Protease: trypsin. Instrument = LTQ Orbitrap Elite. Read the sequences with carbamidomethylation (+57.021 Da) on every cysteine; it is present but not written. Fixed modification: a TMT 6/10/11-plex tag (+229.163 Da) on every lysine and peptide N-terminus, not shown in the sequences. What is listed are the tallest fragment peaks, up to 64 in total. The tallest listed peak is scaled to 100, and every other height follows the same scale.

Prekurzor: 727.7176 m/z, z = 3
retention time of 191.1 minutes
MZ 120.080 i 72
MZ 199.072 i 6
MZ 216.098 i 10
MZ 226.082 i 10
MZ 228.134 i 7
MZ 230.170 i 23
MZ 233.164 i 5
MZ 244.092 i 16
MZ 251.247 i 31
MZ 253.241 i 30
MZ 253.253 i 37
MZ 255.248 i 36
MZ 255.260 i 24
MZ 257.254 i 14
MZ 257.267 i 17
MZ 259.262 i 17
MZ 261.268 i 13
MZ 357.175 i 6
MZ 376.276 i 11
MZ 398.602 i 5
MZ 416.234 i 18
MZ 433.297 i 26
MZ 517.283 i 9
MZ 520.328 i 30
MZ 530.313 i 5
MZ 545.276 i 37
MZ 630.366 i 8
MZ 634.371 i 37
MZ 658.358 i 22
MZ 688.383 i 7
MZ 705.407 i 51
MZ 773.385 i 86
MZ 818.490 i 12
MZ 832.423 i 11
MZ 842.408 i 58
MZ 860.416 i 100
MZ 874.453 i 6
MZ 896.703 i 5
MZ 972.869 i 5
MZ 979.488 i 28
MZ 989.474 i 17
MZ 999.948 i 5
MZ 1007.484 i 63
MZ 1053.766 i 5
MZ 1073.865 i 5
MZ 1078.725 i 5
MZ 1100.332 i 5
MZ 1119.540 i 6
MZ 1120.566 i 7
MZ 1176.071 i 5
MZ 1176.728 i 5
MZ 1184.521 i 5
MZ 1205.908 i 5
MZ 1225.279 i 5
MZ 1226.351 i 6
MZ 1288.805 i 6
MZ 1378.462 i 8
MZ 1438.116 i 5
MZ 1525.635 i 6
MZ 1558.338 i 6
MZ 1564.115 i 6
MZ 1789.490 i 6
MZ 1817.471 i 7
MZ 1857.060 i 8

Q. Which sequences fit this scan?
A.
* ADELDSFINEIANSGK, 99%

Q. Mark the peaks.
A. 120.080 is Imm-F | 216.098 is int. NE-28 | 226.082 is int. NE-18 | 228.134 is int. IN | 230.170 is tag ion | 244.092 is int. NE | 357.175 is int. INE | 376.276 is y(1) | 416.234 is b(2) | 433.297 is y(2) | 517.283 is a(3) | 520.328 is y(3) | 545.276 is b(3) | 630.366 is a(4) | 634.371 is y(4) | 658.358 is b(4) | 688.383 is y(5)-17 | 705.407 is y(5) | 773.385 is b(5) | 818.490 is y(6) | 832.423 is a(6) | 842.408 is b(6)-18 | 860.416 is b(6) | 874.453 is y(14)-18^2+ | 979.488 is a(7) | 989.474 is b(7)-18 | 1007.484 is b(7) | 1120.566 is b(8)